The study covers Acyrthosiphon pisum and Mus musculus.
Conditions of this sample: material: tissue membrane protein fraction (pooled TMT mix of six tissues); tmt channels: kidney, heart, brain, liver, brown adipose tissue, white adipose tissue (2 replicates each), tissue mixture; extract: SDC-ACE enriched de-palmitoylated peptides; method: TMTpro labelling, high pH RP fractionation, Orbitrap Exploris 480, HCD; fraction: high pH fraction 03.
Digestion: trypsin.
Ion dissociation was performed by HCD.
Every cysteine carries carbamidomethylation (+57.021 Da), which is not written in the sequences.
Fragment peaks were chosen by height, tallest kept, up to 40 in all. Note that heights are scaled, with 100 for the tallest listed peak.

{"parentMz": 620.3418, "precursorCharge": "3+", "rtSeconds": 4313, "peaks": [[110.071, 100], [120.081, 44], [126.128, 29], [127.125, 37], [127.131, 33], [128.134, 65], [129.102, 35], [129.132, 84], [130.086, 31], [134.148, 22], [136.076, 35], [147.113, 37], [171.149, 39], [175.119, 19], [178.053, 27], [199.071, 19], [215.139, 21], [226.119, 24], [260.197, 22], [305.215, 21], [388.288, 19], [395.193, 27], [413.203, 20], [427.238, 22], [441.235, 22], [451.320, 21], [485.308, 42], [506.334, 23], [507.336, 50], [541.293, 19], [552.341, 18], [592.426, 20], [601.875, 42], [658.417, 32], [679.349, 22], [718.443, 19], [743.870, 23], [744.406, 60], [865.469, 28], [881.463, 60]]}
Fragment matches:
* 147.113 = y(1)+
* 260.197 = y(2)+
* 865.469 = y(7)+
* 744.406 = b(6)+
* 881.463 = b(7)+
* 441.235 = b(7)++
* 541.293 = b(9)++
* 679.349 = b(11)++
* 743.870 = b(12)++
* 129.102 = y(1)-H2O+
* 130.086 = y(1)-NH3+
* 171.149 = a(2)+
* 110.071 = H immonium
* 120.081 = F immonium
* 136.076 = Y immonium
ID: VVYRPEHISFEELLK 0.99
Mods: none; Formula: C87H135N21O24; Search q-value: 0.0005; Order taken from the database: V1-E6, F10-E11